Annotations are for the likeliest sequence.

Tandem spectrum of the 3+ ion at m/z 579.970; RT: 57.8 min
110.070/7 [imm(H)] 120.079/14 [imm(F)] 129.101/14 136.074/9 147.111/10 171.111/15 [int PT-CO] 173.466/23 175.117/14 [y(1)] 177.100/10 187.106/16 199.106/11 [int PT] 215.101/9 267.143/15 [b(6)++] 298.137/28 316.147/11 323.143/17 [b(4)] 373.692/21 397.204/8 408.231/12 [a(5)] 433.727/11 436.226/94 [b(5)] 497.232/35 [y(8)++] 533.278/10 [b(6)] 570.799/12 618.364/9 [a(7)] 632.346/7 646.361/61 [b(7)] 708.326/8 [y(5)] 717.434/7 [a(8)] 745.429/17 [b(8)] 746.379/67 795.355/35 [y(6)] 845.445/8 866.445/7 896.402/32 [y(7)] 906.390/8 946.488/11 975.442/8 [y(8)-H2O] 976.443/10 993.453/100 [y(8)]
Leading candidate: HGGAIPIVPTSEFQER (confident, 99%)
Modified residues: none
Molecular formula: C77H120N22O24
Calculated mass: 1736.8846 Da
Share of listed intensity explained: 64%
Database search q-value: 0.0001
Taxon: Labeo rohita
Neutral mass: 1736.888 Da
Probable co-eluting peptide: DVTVPPETFR [z=2] - b(2) 215.101, b(3) 316.147, y(6) 746.379, y(7) 845.445, y(8) 946.488

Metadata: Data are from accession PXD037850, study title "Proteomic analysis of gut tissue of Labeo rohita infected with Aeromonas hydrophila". Taxonomy: Labeo rohita. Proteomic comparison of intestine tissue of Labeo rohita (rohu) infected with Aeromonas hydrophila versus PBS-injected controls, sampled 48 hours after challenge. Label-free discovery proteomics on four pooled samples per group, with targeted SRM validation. Sample conditions: material: intestine tissue; treatment: vehicle (PBS injection); time: 48 hours post infection. For digestion, trypsin was used. Mass spectrometer: Orbitrap Fusion. Fragmentation method: HCD.